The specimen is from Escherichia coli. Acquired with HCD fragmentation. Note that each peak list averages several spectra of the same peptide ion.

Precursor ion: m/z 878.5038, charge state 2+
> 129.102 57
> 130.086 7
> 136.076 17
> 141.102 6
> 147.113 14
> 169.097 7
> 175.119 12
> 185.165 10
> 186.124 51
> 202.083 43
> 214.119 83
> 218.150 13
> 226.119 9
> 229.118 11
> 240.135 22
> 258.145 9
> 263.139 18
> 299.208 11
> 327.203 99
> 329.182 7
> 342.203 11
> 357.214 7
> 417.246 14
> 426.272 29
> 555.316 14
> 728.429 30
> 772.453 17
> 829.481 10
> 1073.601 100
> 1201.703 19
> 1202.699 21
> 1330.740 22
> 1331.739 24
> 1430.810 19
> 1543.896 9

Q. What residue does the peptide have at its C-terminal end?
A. Lysine [K].

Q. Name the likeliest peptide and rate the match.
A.
- NVLVEKPFTPTIAQAK: 90%
- NVLVEKPFTPTLAQAK: 5%

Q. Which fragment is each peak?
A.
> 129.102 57 [y1-H2O]
> 130.086 7 [y1-NH3]
> 136.076 17 [?]
> 141.102 6 [?]
> 147.113 14 [y1]
> 169.097 7 [?]
> 175.119 12 [?]
> 185.165 10 [?]
> 186.124 51 [a2]
> 202.083 43 [?]
> 214.119 83 [b2]
> 218.150 13 [y2]
> 226.119 9 [?]
> 229.118 11 [VE internal]
> 240.135 22 [EK-H2O internal]
> 258.145 9 [EK internal]
> 263.139 18 [?]
> 299.208 11 [a3]
> 327.203 99 [b3]
> 329.182 7 [y3-NH3]
> 342.203 11 [LVE internal]
> 357.214 7 [VEK internal]
> 417.246 14 [y4]
> 426.272 29 [b4]
> 555.316 14 [b5]
> 728.429 30 [y7]
> 772.453 17 [?]
> 829.481 10 [y8]
> 1073.601 100 [y10]
> 1201.703 19 [y11]
> 1202.699 21 [y11 isotope]
> 1330.740 22 [y12]
> 1331.739 24 [y12 isotope]
> 1430.810 19 [?]
> 1543.896 9 [?]

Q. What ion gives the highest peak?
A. That peak, m/z 1073.601, is y10: the last 10 residues (PFTPTIAQAK), charge 1+.

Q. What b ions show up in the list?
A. b2, b3, b4 and b5.

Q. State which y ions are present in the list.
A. y1, y2, y4, y7, y8, y10, y11 and y12.